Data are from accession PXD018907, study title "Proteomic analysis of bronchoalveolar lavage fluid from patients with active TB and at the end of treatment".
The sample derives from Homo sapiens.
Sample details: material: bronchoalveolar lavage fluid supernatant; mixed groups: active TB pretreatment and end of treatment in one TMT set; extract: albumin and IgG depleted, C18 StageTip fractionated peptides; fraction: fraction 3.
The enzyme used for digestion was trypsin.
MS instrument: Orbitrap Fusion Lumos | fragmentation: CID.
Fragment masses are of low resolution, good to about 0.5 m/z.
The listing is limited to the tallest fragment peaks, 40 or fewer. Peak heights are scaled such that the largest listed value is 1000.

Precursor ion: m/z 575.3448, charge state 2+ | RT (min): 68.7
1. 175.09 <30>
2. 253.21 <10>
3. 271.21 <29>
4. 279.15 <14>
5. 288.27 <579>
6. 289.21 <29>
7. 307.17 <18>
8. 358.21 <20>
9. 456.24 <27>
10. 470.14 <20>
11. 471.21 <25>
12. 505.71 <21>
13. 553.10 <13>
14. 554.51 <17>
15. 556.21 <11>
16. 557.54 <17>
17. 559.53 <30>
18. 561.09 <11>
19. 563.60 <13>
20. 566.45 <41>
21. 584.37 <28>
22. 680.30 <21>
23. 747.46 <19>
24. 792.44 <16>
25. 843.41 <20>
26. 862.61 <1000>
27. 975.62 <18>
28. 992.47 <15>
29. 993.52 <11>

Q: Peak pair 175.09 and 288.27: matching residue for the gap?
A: With a residue mass of 113.08, leucine or isoleucine (L/I) matches the gap of 113.18.

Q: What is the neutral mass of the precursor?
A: Evaluating 2 × (m/z − 1.00728) gives 1148.675 Da.

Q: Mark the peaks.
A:
m/z 175.09: y1
m/z 288.27: y2
m/z 358.21: b1
m/z 471.21: b2
m/z 584.37: b3
m/z 747.46: b4
m/z 862.61: b5
m/z 271.21: y2-NH3

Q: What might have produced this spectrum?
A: (tmt)-QLLYDIR
Chance of being right: 0.99

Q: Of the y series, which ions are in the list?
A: y1 and y2.